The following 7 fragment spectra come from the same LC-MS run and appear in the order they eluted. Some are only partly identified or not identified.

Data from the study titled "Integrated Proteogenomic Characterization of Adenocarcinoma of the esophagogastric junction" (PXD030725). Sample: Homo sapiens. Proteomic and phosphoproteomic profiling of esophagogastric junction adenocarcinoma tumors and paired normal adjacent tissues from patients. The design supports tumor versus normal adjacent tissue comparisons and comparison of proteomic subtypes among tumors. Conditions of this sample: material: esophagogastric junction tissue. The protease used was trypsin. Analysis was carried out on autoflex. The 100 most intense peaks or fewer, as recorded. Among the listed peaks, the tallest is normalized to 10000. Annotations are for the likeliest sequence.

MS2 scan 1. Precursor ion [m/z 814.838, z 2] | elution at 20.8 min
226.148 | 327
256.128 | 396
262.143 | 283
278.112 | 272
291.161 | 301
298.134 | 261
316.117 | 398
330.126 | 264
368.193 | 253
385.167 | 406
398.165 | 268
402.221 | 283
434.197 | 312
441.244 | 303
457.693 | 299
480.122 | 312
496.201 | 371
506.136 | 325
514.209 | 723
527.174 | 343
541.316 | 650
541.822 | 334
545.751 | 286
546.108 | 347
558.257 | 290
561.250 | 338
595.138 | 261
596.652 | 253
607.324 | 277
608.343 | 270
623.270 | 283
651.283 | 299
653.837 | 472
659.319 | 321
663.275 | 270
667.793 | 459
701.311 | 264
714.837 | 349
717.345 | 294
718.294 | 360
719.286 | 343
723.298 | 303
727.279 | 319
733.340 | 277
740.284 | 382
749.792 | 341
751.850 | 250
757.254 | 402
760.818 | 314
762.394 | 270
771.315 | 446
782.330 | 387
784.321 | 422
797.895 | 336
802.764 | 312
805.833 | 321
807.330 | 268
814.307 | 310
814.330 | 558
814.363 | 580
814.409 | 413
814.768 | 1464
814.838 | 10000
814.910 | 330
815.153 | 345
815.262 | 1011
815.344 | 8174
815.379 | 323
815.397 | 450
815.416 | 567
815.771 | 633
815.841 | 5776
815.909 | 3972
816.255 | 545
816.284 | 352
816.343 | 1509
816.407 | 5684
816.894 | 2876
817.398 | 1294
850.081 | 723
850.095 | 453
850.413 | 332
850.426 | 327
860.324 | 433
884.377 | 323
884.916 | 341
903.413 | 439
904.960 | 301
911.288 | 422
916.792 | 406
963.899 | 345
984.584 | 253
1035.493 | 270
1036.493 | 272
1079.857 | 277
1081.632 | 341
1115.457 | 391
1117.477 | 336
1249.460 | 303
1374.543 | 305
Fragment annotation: 884.377 y7, 1115.457 y10 +GSS, 771.315 y14^2, 256.128 b3 +SPA, 385.167 b4 +E, 514.209 b5 +E, 860.324 b9, 496.201 b5-18, 727.279 b8-18, 805.833 prec-18^2, 814.838 prec^2
Proposed sequence: SPAEEGSSDC(cam)EVFSK - good, 90%

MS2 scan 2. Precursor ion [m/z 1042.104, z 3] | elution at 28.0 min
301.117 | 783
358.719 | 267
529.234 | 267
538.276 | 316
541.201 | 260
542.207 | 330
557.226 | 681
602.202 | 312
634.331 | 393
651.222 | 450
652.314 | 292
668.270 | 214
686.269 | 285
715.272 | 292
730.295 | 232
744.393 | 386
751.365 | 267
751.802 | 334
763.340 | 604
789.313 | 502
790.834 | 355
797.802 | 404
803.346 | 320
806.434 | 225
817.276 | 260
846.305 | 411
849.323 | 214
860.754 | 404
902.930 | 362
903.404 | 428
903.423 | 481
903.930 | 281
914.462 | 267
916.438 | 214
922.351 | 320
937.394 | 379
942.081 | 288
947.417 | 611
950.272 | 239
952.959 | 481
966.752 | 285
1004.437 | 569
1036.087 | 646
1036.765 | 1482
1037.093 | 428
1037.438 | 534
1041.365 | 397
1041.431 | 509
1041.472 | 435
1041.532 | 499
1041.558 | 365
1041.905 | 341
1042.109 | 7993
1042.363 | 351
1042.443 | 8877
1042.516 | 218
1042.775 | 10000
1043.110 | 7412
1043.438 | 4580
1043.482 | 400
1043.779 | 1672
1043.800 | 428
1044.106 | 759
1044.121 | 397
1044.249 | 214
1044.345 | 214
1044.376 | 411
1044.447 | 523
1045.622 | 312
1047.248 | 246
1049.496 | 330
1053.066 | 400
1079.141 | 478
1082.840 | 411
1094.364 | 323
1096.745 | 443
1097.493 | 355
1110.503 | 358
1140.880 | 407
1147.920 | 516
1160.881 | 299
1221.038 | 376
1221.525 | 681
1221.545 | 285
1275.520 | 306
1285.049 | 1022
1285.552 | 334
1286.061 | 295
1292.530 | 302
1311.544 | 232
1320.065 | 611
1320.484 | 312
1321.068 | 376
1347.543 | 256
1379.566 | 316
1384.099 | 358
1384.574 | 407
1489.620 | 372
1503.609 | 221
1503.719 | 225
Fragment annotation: 652.314 y12^2, 902.930 y17^2, 1320.065 y24^2, 1384.099 y25^2 +Q, 301.117 b3 +NDA, 557.226 b6 +GQA, 686.269 b7 +E, 846.305 b8 +C(cam), 1320.484 b12, 1275.520 b24^2, 1489.620 b28^2, 1311.544 y24-17^2, 668.270 b7-18, 1503.609 b14-17, 529.234 a6, 1036.087 prec-18^3, 1042.109 prec^3, 1042.443 prec^3 M+1, 1042.775 prec^3 M+2, 1043.110 prec^3 M+3
Proposed sequence: NDAGQAEC(cam)SC(cam)QVTVDDAPASEN(deam)TKAPEMK - tentative, 50% or anything else - tentative, 50%

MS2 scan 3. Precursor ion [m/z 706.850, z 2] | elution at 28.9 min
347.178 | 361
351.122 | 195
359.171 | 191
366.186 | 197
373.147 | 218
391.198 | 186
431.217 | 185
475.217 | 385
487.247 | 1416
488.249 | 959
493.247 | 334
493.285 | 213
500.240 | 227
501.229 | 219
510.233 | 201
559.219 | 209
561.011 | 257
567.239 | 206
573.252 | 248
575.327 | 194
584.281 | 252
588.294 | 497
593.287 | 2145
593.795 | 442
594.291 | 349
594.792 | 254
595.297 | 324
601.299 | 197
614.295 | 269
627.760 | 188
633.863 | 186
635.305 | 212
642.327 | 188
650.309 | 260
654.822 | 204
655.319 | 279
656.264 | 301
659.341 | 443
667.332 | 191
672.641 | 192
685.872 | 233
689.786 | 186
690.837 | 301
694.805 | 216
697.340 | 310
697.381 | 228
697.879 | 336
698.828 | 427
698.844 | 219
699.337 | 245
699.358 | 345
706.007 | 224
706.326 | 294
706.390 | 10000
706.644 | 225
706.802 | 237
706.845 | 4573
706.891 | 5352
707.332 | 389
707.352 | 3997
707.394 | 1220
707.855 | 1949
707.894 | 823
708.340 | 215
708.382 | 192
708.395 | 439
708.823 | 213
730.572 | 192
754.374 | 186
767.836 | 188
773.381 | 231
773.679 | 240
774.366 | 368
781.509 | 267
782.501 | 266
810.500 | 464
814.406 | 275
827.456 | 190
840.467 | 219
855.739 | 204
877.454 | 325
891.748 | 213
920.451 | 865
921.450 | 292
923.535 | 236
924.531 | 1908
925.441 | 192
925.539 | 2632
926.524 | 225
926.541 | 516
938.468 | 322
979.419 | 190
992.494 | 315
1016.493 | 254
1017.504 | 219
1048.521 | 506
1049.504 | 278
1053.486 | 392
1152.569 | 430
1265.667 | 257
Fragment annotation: 475.217 y5, 659.341 y7 +AL, 773.381 y8 +N, 920.451 y9 +F, 1048.521 y11 +GA, 593.287 y12^2 +H, 493.247 b5, 938.468 b9, 487.247 y10-18^2, 584.281 y12-18^2, 347.178 b3-18, 706.845 prec^2, 707.352 prec^2 M+1, 707.855 prec^2 M+2, 921.450 y9 M+1
Proposed sequence: NIHGAFNALGGADR - good, 90%

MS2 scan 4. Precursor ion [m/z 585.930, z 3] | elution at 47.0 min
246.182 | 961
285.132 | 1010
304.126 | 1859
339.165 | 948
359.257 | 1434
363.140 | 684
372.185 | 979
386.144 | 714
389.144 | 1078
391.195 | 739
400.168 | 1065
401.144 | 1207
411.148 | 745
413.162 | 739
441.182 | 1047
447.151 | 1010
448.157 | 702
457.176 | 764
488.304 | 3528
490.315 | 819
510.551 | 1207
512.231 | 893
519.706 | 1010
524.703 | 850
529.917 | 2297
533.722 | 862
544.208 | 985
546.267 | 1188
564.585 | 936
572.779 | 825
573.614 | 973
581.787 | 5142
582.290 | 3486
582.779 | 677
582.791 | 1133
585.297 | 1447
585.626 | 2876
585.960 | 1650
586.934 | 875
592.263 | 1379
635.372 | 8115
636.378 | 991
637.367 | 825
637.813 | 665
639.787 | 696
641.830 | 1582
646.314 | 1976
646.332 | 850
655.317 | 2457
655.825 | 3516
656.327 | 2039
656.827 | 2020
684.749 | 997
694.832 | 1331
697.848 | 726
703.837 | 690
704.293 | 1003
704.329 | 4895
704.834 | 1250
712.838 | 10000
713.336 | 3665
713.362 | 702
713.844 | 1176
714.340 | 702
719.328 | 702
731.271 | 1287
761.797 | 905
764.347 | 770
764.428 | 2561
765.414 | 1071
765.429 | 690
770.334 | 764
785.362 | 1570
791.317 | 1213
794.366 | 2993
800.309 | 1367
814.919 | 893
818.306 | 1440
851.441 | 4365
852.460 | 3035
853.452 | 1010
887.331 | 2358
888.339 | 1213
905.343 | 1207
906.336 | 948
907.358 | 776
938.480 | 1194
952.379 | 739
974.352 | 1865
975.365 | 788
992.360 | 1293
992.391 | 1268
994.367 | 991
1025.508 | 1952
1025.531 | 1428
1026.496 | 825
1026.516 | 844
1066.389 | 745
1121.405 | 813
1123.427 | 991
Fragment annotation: 246.182 y2 +VK, 359.257 y3 +I, 488.304 y4 +E, 635.372 y5 +F, 764.428 y6 +E, 851.441 y7 +S, 938.480 y8 +S, 1025.508 y9 +S, 581.787 y10^2 +H, 655.317 y11^2 +F, 712.838 y12^2 +D, 794.366 y13^2 +Y, 529.917 y13^3, 447.151 b4, 731.271 b6 +FH, 818.306 b7 +S, 905.343 b8 +S, 992.360 b9 +S, 1121.405 b10 +E, 572.779 y10-18^2, 646.314 y11-18^2, 703.837 y12-18^2, 704.329 y12-17^2, 785.362 y13-18^2, 800.309 b7-18, 887.331 b8-18, 974.352 b9-18, 304.126 a3, 285.132 internal-FH, 582.290 y10^2 M+1, 582.791 y10^2 M+2, 636.378 y5 M+1, 655.825 y11^2 M+1, 656.327 y11^2 M+2, 656.827 y11^2 M+3, 704.834 y12-17^2 M+1, 713.336 y12^2 M+1, 713.844 y12^2 M+2, 714.340 y12^2 M+3, 765.429 y6 M+1, 888.339 b8-18 M+1, 1026.516 y9 M+1
Proposed sequence: (pyro)-EGYDFHSSSEFEIVK - tentative, 55% or anything else - tentative, 45%

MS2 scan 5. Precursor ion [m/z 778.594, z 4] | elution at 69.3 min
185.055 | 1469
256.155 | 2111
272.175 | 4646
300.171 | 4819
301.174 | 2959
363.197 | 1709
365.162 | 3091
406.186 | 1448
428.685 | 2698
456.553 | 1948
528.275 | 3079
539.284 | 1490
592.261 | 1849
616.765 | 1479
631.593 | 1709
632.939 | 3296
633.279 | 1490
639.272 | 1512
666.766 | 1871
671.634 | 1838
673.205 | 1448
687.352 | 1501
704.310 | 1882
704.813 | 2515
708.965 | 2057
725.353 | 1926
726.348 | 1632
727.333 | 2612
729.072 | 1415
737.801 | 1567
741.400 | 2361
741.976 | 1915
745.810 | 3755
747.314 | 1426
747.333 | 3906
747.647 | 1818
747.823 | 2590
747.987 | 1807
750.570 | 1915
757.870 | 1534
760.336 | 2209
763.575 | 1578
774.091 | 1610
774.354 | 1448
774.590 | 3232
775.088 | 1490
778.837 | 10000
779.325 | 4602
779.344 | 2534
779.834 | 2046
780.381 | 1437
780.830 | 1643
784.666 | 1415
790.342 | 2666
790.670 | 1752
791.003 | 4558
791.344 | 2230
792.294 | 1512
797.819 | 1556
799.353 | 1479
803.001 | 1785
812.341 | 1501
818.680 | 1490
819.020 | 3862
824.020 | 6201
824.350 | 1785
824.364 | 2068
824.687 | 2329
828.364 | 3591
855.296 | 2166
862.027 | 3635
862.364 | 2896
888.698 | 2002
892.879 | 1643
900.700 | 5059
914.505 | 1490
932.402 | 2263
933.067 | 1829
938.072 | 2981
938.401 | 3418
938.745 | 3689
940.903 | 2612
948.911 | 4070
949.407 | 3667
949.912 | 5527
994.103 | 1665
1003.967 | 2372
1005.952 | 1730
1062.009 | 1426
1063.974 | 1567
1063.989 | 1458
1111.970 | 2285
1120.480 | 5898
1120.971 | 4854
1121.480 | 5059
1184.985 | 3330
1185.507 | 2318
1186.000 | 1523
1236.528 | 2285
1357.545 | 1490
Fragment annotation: 406.186 y3 +AC(cam)R, 592.261 y4 +W, 365.162 y5^2 +H, 456.553 y11^3, 799.353 y13^2 +DD, 948.911 y16^2 +NQG, 632.939 y16^3, 1120.480 y19^2 +N(deam)DL, 747.333 y19^3, 1184.985 y20^2 +E, 790.342 y20^3, 824.020 y21^3 +T, 862.027 y22^3 +N, 938.072 y24^3 +LD, 300.171 b2 +LW, 528.275 b4 +LD, 1111.970 y19-17^2, 725.353 b6-18, 932.402 b16-18^2, 272.175 a2, 774.091 prec-18^4, 774.354 prec-17^4, 633.279 y16^3 M+1, 790.670 y20^3 M+1, 791.003 y20^3 M+2, 791.344 y20^3 M+3, 824.350 y21^3 M+1, 824.687 y21^3 M+2, 862.364 y22^3 M+1, 938.401 y24^3 M+1, 949.407 y16^2 M+1, 949.912 y16^2 M+2
Proposed sequence: LWLDNTEN(deam)DLNQGDDHGFSPLHWAC(cam)R - fair, 65% or LWLDNTENDLN(deam)QGDDHGFSPLHWAC(cam)R - speculative, 5% or anything else - speculative, 30%
Too few site-determining ions to place the modification firmly.

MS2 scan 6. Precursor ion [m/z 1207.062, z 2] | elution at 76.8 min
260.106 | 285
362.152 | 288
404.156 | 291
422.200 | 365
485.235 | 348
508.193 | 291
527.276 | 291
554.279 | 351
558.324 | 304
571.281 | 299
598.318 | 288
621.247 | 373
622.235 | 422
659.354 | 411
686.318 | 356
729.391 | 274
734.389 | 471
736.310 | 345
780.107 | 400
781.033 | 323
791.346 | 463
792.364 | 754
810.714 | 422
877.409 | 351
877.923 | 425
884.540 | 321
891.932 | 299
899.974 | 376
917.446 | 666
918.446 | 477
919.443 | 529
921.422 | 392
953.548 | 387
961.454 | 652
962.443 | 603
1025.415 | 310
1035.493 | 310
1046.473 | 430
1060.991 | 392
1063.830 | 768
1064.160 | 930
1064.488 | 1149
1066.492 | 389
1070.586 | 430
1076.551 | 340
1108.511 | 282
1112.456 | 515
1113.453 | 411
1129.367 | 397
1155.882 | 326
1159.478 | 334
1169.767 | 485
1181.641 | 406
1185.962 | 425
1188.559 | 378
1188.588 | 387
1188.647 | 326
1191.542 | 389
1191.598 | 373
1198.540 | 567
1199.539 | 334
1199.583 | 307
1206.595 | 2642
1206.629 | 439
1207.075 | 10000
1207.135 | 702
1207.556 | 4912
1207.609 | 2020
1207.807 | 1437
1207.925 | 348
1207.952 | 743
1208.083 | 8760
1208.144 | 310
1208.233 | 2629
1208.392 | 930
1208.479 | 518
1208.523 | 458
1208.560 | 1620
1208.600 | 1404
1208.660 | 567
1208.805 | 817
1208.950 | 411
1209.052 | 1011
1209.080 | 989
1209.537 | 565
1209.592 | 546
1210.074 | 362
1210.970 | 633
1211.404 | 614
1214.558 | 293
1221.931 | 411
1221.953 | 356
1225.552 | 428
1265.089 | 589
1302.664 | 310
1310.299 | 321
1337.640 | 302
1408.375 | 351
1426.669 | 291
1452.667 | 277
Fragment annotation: 621.247 y6, 791.346 y8 +GL, 961.454 y10 +GL, 1188.588 y13 +GGL, 1112.456 b10, 1225.552 b11 +L, 1452.667 b14 +GGL, 1198.540 prec-17^2, 1113.453 b10 M+1
Proposed sequence: MYSDGQSETILGGLGLGLGGGDC(cam)R - fair, 70% or anything else - speculative, 30%

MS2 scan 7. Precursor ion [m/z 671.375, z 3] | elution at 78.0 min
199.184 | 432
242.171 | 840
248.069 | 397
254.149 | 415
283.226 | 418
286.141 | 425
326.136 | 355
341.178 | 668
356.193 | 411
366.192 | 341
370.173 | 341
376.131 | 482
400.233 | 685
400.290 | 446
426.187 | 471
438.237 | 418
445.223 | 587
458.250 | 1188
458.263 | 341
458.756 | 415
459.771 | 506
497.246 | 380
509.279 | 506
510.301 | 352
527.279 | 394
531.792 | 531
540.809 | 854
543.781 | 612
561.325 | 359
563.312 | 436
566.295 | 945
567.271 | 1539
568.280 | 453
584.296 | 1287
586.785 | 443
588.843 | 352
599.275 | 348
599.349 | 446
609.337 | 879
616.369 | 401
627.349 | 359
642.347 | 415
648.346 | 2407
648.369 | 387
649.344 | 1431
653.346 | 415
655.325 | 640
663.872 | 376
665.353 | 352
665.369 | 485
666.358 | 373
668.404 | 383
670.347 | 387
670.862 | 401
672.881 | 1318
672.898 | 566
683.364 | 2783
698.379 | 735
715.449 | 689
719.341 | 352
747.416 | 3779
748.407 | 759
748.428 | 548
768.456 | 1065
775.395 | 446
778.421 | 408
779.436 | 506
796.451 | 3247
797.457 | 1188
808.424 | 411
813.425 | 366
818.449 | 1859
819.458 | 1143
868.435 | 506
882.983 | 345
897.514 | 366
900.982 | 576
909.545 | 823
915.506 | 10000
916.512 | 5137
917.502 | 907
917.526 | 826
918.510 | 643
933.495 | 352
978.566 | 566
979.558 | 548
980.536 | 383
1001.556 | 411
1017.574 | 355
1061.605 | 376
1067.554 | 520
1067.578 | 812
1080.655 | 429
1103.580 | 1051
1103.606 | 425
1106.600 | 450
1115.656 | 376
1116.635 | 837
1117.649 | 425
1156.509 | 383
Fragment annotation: 561.325 y4, 648.346 y5 +S, 747.416 y6 +V, 818.449 y7 +A, 915.506 y8 +P, 458.263 y8^2, 1103.580 y10 +ST, 665.369 y12^2 +IL, 683.364 b7, 796.451 b8 +I, 909.545 b9 +L, 543.781 y10-17^2, 665.353 b7-18, 779.436 b8-17, 978.566 b10-18, 768.456 a8, 248.069 internal-SC(cam), 286.141 internal-N(deam)GI, 649.344 y5 M+1, 797.457 b8 M+1, 819.458 y7 M+1, 916.512 y8 M+1
Proposed sequence: LVIGQN(deam)GILSTPAVSC(cam)IIR - good, 85% or anything else - speculative, 15%